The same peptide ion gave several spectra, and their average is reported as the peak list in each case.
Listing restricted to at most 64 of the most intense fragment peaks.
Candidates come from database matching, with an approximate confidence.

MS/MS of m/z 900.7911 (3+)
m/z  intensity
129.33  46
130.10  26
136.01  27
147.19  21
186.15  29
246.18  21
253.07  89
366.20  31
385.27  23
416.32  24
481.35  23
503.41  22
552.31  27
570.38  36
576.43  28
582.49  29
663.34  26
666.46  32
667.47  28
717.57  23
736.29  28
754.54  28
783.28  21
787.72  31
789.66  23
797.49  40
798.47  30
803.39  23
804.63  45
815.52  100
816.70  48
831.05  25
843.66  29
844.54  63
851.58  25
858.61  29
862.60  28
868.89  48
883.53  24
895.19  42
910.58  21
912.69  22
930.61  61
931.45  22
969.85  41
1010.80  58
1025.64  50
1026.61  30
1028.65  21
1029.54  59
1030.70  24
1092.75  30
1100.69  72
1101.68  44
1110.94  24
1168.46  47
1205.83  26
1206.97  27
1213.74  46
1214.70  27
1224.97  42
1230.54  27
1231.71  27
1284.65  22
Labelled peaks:
147.19	y(1)+
246.18	y(2)+
576.43	y(6)+
1092.75	y(12)+
1205.83	y(13)+
868.89	y(17)++
1010.80	y(20)++
1110.94	y(22)++
1168.46	y(23)++
1224.97	y(24)++
253.07	b(2)+
366.20	b(3)+
481.35	b(4)+
582.49	b(5)+
851.58	b(8)+
1230.54	b(11)+
666.46	b(19)+++
129.33	y(1)-H2O+
663.34	b(6)-H2O+
804.63	y(8)+ or y(16)++
895.19	parent-H2O+++
1231.71	b(11)+ isotope
Interpretation: DHLDTVGLIEHHQLGGSSVEVGSSVK (0.99)
Mods: none; Formula: C115H186N34O41; Monoisotopic mass: 2699.3515 Da; Share of listed intensity explained: 36%; Bonds covered: 14 of 25

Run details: Organism: Zea mays. Fragmentation | HCD. Fragment tolerance: 0.5 m/z.